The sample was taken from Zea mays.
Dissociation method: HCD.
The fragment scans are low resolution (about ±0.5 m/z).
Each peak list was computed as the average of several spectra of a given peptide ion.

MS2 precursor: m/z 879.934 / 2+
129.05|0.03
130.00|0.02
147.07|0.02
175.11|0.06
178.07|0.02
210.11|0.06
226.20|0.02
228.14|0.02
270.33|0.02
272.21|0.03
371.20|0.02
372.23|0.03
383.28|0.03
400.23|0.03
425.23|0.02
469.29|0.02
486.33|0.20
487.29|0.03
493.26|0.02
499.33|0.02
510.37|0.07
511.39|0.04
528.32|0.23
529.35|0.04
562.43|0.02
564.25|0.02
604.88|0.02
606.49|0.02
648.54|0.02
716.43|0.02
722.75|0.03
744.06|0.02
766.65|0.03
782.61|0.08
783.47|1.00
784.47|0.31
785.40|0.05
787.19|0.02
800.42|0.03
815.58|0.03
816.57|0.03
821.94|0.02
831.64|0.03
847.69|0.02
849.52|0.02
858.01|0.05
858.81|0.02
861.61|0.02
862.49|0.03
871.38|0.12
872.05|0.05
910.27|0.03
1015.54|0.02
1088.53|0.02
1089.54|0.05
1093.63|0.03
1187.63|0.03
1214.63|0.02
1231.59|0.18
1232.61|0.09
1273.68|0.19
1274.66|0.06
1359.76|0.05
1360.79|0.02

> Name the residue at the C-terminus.
R (arginine).

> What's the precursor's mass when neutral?
(m/z − 1.00728) × 2 = 1757.853 Da.

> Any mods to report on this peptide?
No, none.

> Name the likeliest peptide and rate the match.
- RITDGLETETDQPQR - 0.99

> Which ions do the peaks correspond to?
129.05 is a1 | 175.11 is y1 | 383.28 is y3-17 | 400.23 is y3 | 469.29 is b4-17 | 486.33 is b4 | 487.29 is b4 13C | 510.37 is y4-18 | 528.32 is y4 | 529.35 is y4 13C | 785.40 is b7 | 1015.54 is b9 | 1214.63 is b11-17 | 1231.59 is b11 | 1232.61 is b11 13C | 1273.68 is y11 | 1274.66 is y11 13C | 1359.76 is b12 | 1360.79 is b12 13C

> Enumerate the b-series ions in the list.
b4, b7, b9, b11 and b12.

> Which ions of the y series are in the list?
y1, y3, y4 and y11.

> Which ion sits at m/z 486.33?
At m/z 486.33 the ion is b4, which denotes the first 4 residues (RITD), charge 1+.